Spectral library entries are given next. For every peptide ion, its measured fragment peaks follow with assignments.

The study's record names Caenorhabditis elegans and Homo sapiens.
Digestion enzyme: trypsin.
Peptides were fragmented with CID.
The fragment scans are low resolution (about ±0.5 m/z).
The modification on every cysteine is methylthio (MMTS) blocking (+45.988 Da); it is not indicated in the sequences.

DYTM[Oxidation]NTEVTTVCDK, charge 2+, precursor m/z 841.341
```
411.21 ... 15 y3
510.04 ... 7 y4
611.17 ... 8 y5
693.66 ... 11
702.16 ... 24 y12^2
702.79 ... 12
703.40 ... 15
704.54 ... 7
712.07 ... 21 y6
713.51 ... 9
719.92 ... 9
735.84 ... 8
737.55 ... 14
747.82 ... 7
784.72 ... 9
785.92 ... 7
805.14 ... 6
805.98 ... 7
810.08 ... 22
811.21 ... 28 y7
812.17 ... 9 y7 isotope
815.54 ... 8
819.94 ... 19
821.06 ... 9
822.54 ... 7
823.94 ... 100
825.28 ... 18
827.59 ... 9
829.20 ... 15
829.80 ... 7
830.79 ... 14
832.68 ... 46 precursor-H2O^2
885.07 ... 7
940.37 ... 7 y8
954.10 ... 7
1049.49 ... 6
1072.77 ... 6
1142.41 ... 7
1155.65 ... 11 y10
1342.50 ... 7
```
Match probability: 0.99

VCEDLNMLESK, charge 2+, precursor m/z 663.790
```
221.11 ... 10 a2
234.10 ... 9 y2
363.21 ... 12 y3
476.18 ... 11 y4
557.14 ... 9
582.38 ... 9
584.11 ... 12
592.54 ... 11
604.32 ... 10
606.21 ... 17 b5
607.23 ... 10 y5
610.06 ... 11
618.20 ... 9
627.94 ... 15
628.54 ... 9
629.43 ... 13
631.38 ... 10
633.25 ... 9
634.21 ... 8
635.33 ... 10
637.21 ... 10
639.17 ... 8
640.87 ... 8
643.38 ... 20
645.21 ... 66
646.18 ... 100
647.12 ... 20
648.27 ... 16
649.61 ... 14
651.89 ... 18
652.50 ... 19
654.60 ... 65 precursor-H2O^2
655.32 ... 31
721.27 ... 23 y6
722.26 ... 9 y6 isotope
807.90 ... 14
823.18 ... 11
834.30 ... 11 y7
949.39 ... 11 y8
1078.47 ... 22 y9
```
Match probability: 0.99